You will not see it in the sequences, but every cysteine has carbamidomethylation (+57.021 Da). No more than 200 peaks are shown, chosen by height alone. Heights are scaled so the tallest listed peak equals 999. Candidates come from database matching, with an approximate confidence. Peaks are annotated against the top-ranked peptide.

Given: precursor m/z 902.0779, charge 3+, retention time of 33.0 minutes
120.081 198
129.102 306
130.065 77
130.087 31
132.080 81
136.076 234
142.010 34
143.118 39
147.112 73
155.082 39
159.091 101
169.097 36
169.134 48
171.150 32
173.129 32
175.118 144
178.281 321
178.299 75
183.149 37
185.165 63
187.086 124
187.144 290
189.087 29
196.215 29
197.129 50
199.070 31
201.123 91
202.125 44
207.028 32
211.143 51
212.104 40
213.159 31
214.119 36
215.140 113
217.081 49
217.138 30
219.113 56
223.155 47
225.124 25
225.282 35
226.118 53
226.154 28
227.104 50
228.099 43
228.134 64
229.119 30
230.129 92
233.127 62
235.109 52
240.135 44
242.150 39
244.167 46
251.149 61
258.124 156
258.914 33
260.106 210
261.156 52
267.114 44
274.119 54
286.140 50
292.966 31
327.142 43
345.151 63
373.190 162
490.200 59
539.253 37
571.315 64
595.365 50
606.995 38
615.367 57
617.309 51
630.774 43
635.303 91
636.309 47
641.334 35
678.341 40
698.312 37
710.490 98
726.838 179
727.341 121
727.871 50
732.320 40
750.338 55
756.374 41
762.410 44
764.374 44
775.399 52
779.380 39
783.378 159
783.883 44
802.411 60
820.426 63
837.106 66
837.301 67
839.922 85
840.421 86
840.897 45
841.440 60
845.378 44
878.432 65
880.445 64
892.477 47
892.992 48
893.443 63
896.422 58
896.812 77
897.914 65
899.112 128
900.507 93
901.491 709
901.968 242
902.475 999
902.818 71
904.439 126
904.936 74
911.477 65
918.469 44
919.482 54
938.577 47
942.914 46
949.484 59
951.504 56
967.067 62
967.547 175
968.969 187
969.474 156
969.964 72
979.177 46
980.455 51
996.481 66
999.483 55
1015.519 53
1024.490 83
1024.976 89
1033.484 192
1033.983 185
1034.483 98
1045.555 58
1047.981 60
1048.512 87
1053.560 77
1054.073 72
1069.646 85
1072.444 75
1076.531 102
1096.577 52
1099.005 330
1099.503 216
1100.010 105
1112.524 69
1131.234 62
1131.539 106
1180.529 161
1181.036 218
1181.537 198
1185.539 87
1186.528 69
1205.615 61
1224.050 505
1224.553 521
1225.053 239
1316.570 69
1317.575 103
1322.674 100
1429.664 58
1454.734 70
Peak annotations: 175.12 -> y1, 615.37 -> y5, 1076.53 -> y9, 726.84 -> y13²⁺, 783.38 -> y14²⁺, 839.92 -> y15²⁺, 904.44 -> y16²⁺, 968.97 -> y17²⁺, 1033.48 -> y18²⁺, 1099.01 -> y19²⁺, 1180.53 -> y20²⁺, 1224.05 -> y21²⁺, 258.12 -> b2, 345.15 -> b3, 1024.49 -> y18-H2O²⁺, 1024.98 -> y18-NH3²⁺, 327.14 -> b3-H2O, 230.13 -> a2, 120.08 -> imm. F, 136.08 -> imm. Y, 159.09 -> imm. W, 727.34 -> y13²⁺ 13C, 783.88 -> y14²⁺ 13C, 840.42 -> y15²⁺ 13C, 904.94 -> y16²⁺ 13C, 969.47 -> y17²⁺ 13C, 1033.98 -> y18²⁺ 13C, 1034.48 -> y18²⁺ 13C2, 1099.50 -> y19²⁺ 13C, 1100.01 -> y19²⁺ 13C2, 1181.04 -> y20²⁺ 13C, 1181.54 -> y20²⁺ 13C2, 1224.55 -> y21²⁺ 13C, 1225.05 -> y21²⁺ 13C2
Top hit: AWSYMEEEILGFGDSVCDNLGRR [very strong]
Modified residues: only the fixed ones
Error: +2.3 ppm
Intensity explained: 35%
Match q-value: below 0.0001
From protein: Acrosin-binding protein (Acrbp, Q3V140)
Protein's organism: Mus musculus
Stretches of unproven order: A1-W2, G11-D14, S15-D18, N19-R22

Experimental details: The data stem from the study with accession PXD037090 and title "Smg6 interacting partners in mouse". Species sampled: Mus musculus. Sample conditions: material: chromatoid body from testis; genotype: Smg6 germ-cell conditional knockout (Ngn3-Cre); extract: DDX4 immunoprecipitation (chromatoid body isolation). The digesting enzyme was trypsin. Which instrument and fragmentation? LTQ Orbitrap Elite and HCD.